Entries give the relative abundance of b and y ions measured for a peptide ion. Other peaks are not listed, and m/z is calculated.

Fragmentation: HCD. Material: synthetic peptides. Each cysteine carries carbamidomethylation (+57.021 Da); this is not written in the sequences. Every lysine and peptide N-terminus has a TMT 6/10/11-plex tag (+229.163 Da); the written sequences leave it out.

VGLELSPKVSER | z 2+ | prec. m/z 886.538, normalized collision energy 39
175.119 (639) [y1]  304.162 (60) [y2]  329.239 (619) [b1]  386.260 (999) [b2]  391.194 (110) [y3]  472.790 (30) [y6^2+]
490.262 (110) [y4]  499.344 (400) [b3]  516.306 (30) [y7^2+]  628.387 (789) [b4]  641.910 (80) [b8^2+]  691.445 (50) [b9^2+]
722.422 (20) [y11^2+]  741.471 (290) [b5]  799.482 (60) [b11^2+]  828.503 (300) [b6]  847.520 (40) [y5]  925.556 (20) [b7]
944.573 (320) [y6]  1031.605 (190) [y7]  1144.689 (320) [y8]  1273.731 (130) [y9]  1386.815 (80) [y10]  1443.837 (450) [y11]

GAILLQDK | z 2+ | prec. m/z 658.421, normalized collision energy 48
287.192 (380) [b1]  358.229 (999) [b2]  376.276 (390) [y1]  471.313 (719) [b3]  491.303 (90) [y2]  584.397 (350) [b4]
619.361 (80) [y3]  697.481 (70) [b5]  732.445 (50) [y4]  825.540 (10) [b6]  845.529 (30) [y5]  940.567 (20) [b7]
958.613 (10) [y6]

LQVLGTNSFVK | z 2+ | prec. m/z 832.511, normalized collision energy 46
343.254 (679) [b1]  376.276 (280) [y1]  471.313 (999) [b2]  475.344 (130) [y2]  570.381 (290) [b3]  622.413 (50) [y3]
683.465 (110) [b4]  709.445 (40) [y4]  740.487 (70) [b5]  841.534 (30) [b6]  955.577 (30) [b7]  981.557 (20) [y7]
1042.609 (10) [b8]  1094.641 (10) [y8]